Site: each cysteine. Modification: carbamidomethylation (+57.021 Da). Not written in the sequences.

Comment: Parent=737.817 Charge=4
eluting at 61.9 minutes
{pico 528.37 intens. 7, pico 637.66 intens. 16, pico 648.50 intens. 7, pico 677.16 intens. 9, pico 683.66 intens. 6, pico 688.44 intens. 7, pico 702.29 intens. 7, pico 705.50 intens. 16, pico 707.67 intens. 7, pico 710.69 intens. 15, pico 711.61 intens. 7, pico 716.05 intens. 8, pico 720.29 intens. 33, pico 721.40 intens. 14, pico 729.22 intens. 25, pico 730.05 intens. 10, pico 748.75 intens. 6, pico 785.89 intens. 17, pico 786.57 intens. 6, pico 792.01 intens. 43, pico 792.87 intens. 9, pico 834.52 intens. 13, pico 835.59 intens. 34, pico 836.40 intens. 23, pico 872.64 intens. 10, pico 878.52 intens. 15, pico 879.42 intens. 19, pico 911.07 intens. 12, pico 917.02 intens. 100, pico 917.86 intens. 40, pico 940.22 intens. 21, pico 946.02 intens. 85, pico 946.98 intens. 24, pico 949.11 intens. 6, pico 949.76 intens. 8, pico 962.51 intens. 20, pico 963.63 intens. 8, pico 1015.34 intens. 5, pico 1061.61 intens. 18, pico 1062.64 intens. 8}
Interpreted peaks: y14 3+ 528.37 | y22 3+ 835.59 | y23 3+ +E 878.52 | y24 3+ +D 917.02 | y25 3+ +S 946.02 | y17-H2O 2+ 962.51 | y18 3+ or a6 677.16 | y14 2+ or y21 3+ 792.01
Likeliest peptide: ISDEMENTSDEDSKVTAPMTDKDMMK [probable, 90%]
Modified residues: none; Elemental formula: C117H194N30O50S4; Explained intensity: 42%; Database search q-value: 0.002; Precursor neutral mass: 2947.239 Da

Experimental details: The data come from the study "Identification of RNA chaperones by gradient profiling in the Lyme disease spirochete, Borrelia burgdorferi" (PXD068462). Sampled organism(s): Borreliella burgdorferi. Sample details: run type: fraction series; strain: B31-5A4; material: cell lysate; medium: BSK-II medium; extract: glycerol gradient 10-40% fraction; fraction: fraction 3. The protein sample was treated with trypsin for digestion. The instrument in this experiment was LTQ Orbitrap Velos; ions were fragmented by CID. Expect fragment mass errors of up to 0.5 m/z.